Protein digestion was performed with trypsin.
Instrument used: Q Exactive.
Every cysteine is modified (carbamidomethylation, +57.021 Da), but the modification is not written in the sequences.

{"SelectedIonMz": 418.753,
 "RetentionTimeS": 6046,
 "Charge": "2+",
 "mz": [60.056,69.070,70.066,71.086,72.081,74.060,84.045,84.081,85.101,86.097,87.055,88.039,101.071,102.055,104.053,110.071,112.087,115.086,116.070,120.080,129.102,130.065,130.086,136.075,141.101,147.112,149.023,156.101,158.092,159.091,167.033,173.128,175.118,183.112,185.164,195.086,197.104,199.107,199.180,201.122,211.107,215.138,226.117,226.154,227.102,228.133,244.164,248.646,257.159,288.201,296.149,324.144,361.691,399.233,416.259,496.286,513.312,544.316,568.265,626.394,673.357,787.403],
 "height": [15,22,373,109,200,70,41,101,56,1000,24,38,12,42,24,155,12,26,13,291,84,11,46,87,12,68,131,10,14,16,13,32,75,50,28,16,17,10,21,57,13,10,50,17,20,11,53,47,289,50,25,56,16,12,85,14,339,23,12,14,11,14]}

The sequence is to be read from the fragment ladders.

Precursor: m/z 418.753; charge: 2+; neutral mass: 835.491 Da.

y ladder as read from the C-terminus, with water plus a proton (19.018) as the base:
y1 175.118: +156.100 = R
y2 288.201: +113.083 = L/I
y3 416.259: +128.058 = Q
y4 513.312: +97.053 = P
y5 626.394: +113.082 = L/I
Mass difference, last y ion to MH+: 210.10 = an unread stretch

That gives <gap 210.10>LPQLR; these steps do not settle the rest. L = Leu or Ile.

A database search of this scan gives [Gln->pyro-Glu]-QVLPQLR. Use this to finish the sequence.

- [Gln->pyro-Glu]-QV: calculated 210.100, observed 210.10
Total: 835.492 Da calculated, 835.491 Da from the precursor.

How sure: confident, 99%
Fragment matches:
imm. P 70.07
imm. V 72.08
a1 84.05
imm. L/I 86.10
imm. Q 101.07
imm. R-NH3 112.09
y1-NH3 158.09
y1 175.12
a2 183.11
b2 211.11
int. PQ 226.12
y4-NH3(2+) 248.65
y4(2+) 257.16
y2 288.20
y3-NH3 399.23
y3 416.26
y4-NH3 496.29
y4 513.31
y5 626.39